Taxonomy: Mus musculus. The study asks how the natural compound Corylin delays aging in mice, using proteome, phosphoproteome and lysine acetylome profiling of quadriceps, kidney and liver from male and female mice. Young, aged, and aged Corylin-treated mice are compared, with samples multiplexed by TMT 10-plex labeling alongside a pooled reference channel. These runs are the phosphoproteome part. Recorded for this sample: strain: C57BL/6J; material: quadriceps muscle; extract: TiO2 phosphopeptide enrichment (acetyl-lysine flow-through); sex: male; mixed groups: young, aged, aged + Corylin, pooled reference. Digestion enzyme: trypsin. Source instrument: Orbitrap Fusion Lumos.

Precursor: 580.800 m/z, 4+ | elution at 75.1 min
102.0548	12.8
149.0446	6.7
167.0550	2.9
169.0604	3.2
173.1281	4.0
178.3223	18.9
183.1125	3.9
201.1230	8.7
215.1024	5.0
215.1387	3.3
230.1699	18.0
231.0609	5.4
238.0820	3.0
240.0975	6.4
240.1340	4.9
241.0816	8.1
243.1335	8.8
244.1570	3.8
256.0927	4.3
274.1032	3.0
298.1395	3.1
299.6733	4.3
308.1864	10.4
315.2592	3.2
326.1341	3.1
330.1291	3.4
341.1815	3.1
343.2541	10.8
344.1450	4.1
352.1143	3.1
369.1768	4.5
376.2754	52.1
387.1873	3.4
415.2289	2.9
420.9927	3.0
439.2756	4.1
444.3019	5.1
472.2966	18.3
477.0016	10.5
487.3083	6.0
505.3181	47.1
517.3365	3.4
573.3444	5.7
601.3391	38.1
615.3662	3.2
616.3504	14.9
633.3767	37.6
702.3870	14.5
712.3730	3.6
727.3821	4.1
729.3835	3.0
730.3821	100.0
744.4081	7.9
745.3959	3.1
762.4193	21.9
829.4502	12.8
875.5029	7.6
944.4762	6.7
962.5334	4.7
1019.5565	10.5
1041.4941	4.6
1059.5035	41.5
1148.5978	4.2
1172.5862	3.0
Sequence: [TMT6plex]-LEQQTDDLEGSLEQEK[TMT6plex]
ID confidence: probable
Modifications: a TMT 6/10/11-plex tag on the N-terminus and a TMT 6/10/11-plex tag on K16 | Backbone bonds with an ion: 10 of 15 | Protein match: Myosin, heavy polypeptide 13, skeletal muscle (Myh13, B1AR69) | Residues: 1031-1046 | Stretches of unproven order: Q3-L8
Interpreted peaks:
E immonium: 102.05
internal SL-CO: 173.13
internal SL-H2O: 183.11
internal SL: 201.12
internal LE-CO: 215.14
tag ion: 230.17
internal DD: 231.06
internal LE: 243.13
y2-H2O++: 244.16
internal EGS-H2O: 256.09
internal EGS: 274.10
y3-H2O++: 308.19
a1: 315.26
b1: 343.25
internal DDL: 344.15
y1: 376.28
internal LEGS: 387.19
a2: 444.30
b2: 472.30
y2-H2O: 487.31
y2: 505.32
y3-H2O: 615.37
y3-NH3: 616.35
y3: 633.38
y4-H2O: 744.41
y4-NH3: 745.40
y4: 762.42
y5: 875.50
y6: 962.53
y7: 1019.56
y8: 1148.60